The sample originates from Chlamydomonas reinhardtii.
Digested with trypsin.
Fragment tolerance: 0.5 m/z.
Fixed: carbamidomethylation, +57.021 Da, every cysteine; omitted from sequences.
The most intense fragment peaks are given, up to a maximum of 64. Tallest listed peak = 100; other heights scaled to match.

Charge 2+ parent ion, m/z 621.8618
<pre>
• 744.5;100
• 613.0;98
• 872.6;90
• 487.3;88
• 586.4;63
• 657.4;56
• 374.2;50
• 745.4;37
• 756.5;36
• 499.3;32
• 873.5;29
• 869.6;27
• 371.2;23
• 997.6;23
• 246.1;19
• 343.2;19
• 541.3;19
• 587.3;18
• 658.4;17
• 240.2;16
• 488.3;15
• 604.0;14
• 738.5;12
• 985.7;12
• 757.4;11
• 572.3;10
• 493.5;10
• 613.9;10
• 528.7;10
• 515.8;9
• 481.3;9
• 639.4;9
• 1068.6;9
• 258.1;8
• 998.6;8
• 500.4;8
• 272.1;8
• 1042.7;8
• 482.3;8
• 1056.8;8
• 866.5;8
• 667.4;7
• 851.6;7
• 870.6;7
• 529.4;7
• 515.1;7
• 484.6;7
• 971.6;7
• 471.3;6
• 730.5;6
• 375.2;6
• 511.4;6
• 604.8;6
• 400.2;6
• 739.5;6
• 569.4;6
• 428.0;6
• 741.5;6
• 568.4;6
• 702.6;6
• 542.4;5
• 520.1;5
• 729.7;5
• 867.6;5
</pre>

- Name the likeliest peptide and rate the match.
  1. VSALQSAVLQAR (prob. 99%)

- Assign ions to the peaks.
  240.2 = b(3)-H2O, 246.1 = y(2), 258.1 = b(3), 343.2 = a(4), 371.2 = b(4), 374.2 = y(3), 375.2 = y(3) isotope, 471.3 = a(5), 481.3 = b(5)-H2O, 487.3 = y(4), 488.3 = y(4) isotope, 493.5 = y(9)^2+, 499.3 = b(5), 500.4 = b(5) isotope, 572.3 = y(11)^2+, 586.4 = y(5), 587.3 = y(5) isotope, 613.0 = precursor-H2O^2+, 639.4 = b(7)-H2O, 657.4 = y(6), 658.4 = y(6) isotope, 738.5 = b(8)-H2O, 744.5 = y(7), 745.4 = y(7) isotope, 756.5 = b(8), 757.4 = b(8) isotope, 851.6 = b(9)-H2O, 869.6 = b(9), 870.6 = b(9) isotope, 872.6 = y(8), 873.5 = y(8) isotope, 985.7 = y(9), 997.6 = b(10), 998.6 = b(10) isotope, 1056.8 = y(10), 1068.6 = b(11)

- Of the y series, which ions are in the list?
  y2, y3, y4, y5, y6, y7, y8, y9, y10 and y11.